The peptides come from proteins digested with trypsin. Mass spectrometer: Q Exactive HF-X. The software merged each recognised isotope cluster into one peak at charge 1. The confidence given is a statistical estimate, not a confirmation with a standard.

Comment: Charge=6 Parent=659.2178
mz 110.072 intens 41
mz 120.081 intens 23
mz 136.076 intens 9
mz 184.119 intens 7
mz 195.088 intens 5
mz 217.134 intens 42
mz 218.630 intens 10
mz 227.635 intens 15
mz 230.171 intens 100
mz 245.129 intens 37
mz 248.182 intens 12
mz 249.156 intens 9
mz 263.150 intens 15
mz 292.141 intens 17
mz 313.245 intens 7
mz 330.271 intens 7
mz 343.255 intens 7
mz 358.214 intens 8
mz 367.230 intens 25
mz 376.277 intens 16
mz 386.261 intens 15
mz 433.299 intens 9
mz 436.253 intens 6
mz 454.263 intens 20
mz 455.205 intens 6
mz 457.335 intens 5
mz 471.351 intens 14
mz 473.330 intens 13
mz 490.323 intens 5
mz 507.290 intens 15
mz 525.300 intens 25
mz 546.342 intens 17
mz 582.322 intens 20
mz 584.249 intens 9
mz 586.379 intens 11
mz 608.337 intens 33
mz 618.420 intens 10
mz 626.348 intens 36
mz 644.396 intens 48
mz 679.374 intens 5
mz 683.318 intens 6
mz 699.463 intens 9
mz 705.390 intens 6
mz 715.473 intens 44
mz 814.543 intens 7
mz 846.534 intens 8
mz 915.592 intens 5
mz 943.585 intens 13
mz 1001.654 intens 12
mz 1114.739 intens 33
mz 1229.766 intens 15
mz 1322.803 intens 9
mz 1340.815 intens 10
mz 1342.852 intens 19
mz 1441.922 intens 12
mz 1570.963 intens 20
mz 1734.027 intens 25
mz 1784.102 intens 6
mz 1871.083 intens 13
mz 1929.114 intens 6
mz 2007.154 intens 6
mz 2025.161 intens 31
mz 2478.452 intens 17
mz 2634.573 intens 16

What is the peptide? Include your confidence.
[TMT6plex]-HSATPFLK[TMT6plex]VEPFLPGHYEVLDLK[TMT6plex]PNGK[TMT6plex]
Probability: 99%

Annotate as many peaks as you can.
H immonium (110.072), F immonium (120.081), Y immonium (136.076), b1++ (184.119), internal GH (195.088), internal PF-CO (217.134), b2-H2O++ (218.630), b2++ (227.635), intact tag (230.171), internal PF (245.129), internal PGH (292.141), internal PFL (358.214), b1 (367.230), y1 (376.277), y2 (433.299), b2-H2O (436.253), b2 (454.263), internal PGHY (455.205), internal K[TMT6plex]V (457.335), internal LK[TMT6plex] (471.351), b3-H2O (507.290), b3 (525.300), internal PGHYE (584.249), internal K[TMT6plex]VE (586.379), b4-H2O (608.337), internal FLK[TMT6plex] (618.420), b4 (626.348), y4 (644.396), internal PGHYEV (683.318), internal LK[TMT6plex]VE (699.463), b5-H2O (705.390), internal PFLK[TMT6plex] (715.473), internal PFLK[TMT6plex]V (814.543), internal PFLK[TMT6plex]VE (943.585), y5 (1001.654), y6 (1114.739), y7 (1229.766), b8-H2O (1322.803), b8 (1340.815), y8 (1342.852), y9 (1441.922), y10 (1570.963), y11 (1734.027), y12 (1871.083), y14-H2O (2007.154), y14 (2025.161)

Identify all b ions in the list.
b1, b2, b3, b4 and b8.